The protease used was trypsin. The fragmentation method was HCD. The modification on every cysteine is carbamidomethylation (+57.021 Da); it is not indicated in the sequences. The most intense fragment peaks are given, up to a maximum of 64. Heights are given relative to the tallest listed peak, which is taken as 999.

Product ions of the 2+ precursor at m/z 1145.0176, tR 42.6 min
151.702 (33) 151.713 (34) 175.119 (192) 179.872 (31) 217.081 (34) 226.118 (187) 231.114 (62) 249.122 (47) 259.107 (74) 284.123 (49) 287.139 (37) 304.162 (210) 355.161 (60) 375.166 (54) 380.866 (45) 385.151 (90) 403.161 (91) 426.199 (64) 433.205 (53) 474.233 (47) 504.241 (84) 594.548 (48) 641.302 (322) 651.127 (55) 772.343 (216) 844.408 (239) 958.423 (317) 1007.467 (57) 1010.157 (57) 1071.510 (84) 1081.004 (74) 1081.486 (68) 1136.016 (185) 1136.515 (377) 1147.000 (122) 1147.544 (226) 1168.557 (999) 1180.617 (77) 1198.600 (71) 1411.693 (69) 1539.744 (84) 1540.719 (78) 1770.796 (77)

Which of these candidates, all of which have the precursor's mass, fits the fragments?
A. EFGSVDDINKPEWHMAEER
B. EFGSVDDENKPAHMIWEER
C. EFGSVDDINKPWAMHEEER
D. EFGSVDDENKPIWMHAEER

Answer: D

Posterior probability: 0.99
Peak annotations: y1 175.119, a2 249.122, b2-H2O 259.107, y2-NH3 287.139, y2 304.162, b4-H2O 403.161, y3 433.205, y4 504.241, y5 641.302, y6 772.343, y7 958.423, y8 1071.510, precursor-H2O(2+) 1136.016, precursor-NH3(2+) 1136.515, y9 1168.557, y12 1539.744